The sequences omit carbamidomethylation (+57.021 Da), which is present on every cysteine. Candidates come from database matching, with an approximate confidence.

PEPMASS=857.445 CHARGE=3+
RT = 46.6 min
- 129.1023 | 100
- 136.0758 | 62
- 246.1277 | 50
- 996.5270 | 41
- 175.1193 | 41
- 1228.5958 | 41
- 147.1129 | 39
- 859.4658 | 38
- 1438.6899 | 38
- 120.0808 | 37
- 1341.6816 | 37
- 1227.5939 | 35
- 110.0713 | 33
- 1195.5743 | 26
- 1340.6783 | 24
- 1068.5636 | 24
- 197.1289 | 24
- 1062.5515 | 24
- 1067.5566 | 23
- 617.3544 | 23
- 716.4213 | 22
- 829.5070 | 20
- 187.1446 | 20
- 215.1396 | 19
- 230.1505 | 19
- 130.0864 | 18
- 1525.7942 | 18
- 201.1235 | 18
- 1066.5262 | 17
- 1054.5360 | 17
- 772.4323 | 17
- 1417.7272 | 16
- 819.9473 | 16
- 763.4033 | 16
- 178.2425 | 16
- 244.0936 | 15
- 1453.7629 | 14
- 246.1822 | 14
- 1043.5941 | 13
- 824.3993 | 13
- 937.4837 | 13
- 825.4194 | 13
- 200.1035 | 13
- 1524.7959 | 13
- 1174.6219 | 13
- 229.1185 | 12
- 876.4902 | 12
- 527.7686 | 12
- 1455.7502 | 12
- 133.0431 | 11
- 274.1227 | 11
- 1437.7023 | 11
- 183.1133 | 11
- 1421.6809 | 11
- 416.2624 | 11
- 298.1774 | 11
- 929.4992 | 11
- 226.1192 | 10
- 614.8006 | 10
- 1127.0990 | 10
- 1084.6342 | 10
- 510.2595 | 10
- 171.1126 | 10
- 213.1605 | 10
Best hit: VKHPSEFTQVGADMDVIVLEIDK
Confidence: 90%
Formula: C114H184N28O37S
Intensity explained: 31%
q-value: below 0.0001
Precursor neutral mass: 2569.313 Da
Stretches of unproven order: V1-F7, T8-Q9, G11-D13, D15-V16, L19-D22
Interpreted peaks:
147.11,y(1)
617.35,y(5)
716.42,y(6)
829.51,y(7)
1043.59,y(9)
1174.62,y(10)
1417.73,y(13)
825.42,b(7)
1054.54,b(9)
527.77,b(9)^2
129.10,y(1)-18
130.09,y(1)-17
1227.59,y(22)-17^2
244.09,internal GAD
110.07,imm(H)
120.08,imm(F)
Likely co-fragmented peptide: LTTKENELLALLCAHSNEILQR (3+), giving y(1) 175.12, b(2) 215.14, y(3) 416.26, y(6) 772.43, y(7) 859.47, b(8) 929.50, y(8) 996.53, y(9) 1067.56, y(11) 1340.68, y(12) 1453.76, y(13) 1524.80

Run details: Origin (species): Prevotella intermedia ATCC 25611 = DSM 20706. Recorded for this sample: strain: ATCC 25611; medium: brain-heart infusion and tryptic soy broth with hemin, vitamin K and cysteine; time: 24 h growth. Digestion: trypsin. Recorded on Orbitrap Fusion Lumos.